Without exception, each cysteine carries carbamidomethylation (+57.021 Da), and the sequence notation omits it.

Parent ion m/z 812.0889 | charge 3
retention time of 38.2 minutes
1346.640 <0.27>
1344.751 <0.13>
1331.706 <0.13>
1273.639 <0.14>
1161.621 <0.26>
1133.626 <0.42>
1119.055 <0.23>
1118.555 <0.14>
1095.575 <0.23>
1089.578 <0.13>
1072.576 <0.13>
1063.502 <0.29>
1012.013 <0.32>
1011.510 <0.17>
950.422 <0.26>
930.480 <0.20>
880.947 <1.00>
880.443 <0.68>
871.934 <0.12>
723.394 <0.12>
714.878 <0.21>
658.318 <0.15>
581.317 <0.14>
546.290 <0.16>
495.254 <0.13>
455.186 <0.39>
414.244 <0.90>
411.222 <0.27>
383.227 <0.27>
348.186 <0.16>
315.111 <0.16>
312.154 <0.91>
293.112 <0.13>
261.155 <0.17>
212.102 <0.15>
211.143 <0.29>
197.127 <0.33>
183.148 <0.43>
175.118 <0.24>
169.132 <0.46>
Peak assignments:
* 261.155 = y2
* 348.186 = y3
* 495.254 = y4
* 658.318 = y5
* 950.422 = y7
* 1063.502 = y8
* 1273.639 = y10
* 1161.621 = b10
* 581.317 = b10^2+
* 411.222 = b4-NH3
* 1072.576 = b9-H2O
* 1133.626 = a10
Assignment: KIADRIEYTAPIIYEYFSNK, probability 90%
Calculated mass: 2433.2580 Da; Mass error: -5.4 ppm; Bond coverage: 7 of 19

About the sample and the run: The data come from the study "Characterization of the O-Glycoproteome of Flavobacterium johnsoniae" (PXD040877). The sample derives from Flavobacterium johnsoniae UW101. Digestion of the proteins employed trypsin. The peptides were measured on Orbitrap Fusion Lumos.